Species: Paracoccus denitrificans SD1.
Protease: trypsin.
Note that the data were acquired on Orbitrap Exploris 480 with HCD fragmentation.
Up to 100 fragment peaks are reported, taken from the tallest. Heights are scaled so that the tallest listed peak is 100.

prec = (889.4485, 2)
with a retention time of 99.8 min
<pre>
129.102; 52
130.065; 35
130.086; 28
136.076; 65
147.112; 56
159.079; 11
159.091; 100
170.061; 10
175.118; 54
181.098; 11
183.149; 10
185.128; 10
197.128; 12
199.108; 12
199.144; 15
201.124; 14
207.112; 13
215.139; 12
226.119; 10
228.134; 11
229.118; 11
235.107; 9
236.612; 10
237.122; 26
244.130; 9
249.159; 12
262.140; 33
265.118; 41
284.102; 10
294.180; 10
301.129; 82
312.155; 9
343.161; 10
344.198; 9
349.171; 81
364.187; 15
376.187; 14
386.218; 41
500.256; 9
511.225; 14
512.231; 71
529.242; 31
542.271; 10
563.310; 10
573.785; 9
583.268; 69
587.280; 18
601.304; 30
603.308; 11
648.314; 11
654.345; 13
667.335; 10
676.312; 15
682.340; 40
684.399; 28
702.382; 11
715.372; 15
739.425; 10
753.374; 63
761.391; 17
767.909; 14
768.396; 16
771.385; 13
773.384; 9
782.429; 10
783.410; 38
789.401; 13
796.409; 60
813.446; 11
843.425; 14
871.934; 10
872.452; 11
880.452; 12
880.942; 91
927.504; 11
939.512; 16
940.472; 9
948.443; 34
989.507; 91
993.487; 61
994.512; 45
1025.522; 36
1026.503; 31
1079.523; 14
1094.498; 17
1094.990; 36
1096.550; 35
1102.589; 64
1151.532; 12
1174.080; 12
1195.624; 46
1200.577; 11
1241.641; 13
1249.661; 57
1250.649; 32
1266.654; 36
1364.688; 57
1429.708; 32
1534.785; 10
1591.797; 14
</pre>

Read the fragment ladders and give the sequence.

A precursor at m/z 889.4485 with charge 2+ means a neutral mass of 1776.882 Da.

Reading from the C-terminal end, the y series starts at water plus a proton (19.018):
y1 147.112: +128.094 = K
y2 262.140: +115.028 = D
y3 349.171: +87.031 = S
y4 512.231: +163.060 = Y
y5 583.268: +71.037 = A
y6 682.340: +99.072 = V
y7 753.374: +71.034 = A
y9 989.507: +236.133 = tentatively H + V, order unknown
y10 1102.589: +113.082 = L/I
y11 1249.661: +147.072 = F
y12 1364.688: +115.027 = D
y14 1534.785: +170.097 = tentatively A + V, or G + L/I, order unknown
y15 1591.797: +57.012 = G
Final y -> MH+: 186.09 = W

In the b series, reading runs from the N-terminus and begins at a proton (1.007):
b? 301.129: +300.122 = tentatively H + Y, or N + W, order unknown
b? 529.242: +228.113 = tentatively D + L/I, or E + V, or M + P, order unknown
b? 676.312: +147.070 = F
b? 789.401: +113.089 = L/I
b? 1025.522: +236.121 = tentatively H + V, order unknown
b? 1096.550: +71.028 = A
b? 1195.624: +99.074 = V
b? 1266.654: +71.030 = A
b? 1429.708: +163.054 = Y
What remains between the final b ion and the whole peptide (MH+, less water)? 330.17 = an unread stretch

Joining the ladders at b 301.129 and y 1534.785: 57.02 = G
Joining the ladders at b 301.129 and y 1364.688: 113.08 = L/I

Combined: WGGLDFL[236.121]AVAYSDK. These steps give only the mass of each gap. Each L may be isoleucine.

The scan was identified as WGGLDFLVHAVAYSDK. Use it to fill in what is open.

The gap of 236.121 is VH, calculated 236.127.
Peptide mass: 1776.884 Da (calculated).

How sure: very high, 99%
Peak annotations:
* 147.112 = y1
* 262.140 = y2
* 349.171 = y3
* 512.231 = y4
* 583.268 = y5
* 682.340 = y6
* 753.374 = y7
* 989.507 = y9
* 1102.589 = y10
* 1249.661 = y11
* 1364.688 = y12
* 1534.785 = y14
* 767.909 = y14(2+)
* 1591.797 = y15
* 796.409 = y15(2+)
* 301.129 = b3
* 529.242 = b5
* 676.312 = b6
* 789.401 = b7
* 1025.522 = b9
* 1096.550 = b10
* 1195.624 = b11
* 1266.654 = b12
* 1429.708 = b13
* 715.372 = b13(2+)
* 129.102 = y1-18
* 130.086 = y1-17
* 244.130 = y2-18
* 511.225 = b5-18
* 771.385 = b7-18
* 648.314 = a6
* 880.452 = prec-18(2+)
* 880.942 = prec-17(2+)
* 201.124 = int. LD-28
* 207.112 = int. AY-28
* 228.134 = int. GGL
* 229.118 = int. LD
* 235.107 = int. AY
* 343.161 = int. GGLD
* 376.187 = int. LDF
* 136.076 = imm. Y
* 159.091 = imm. W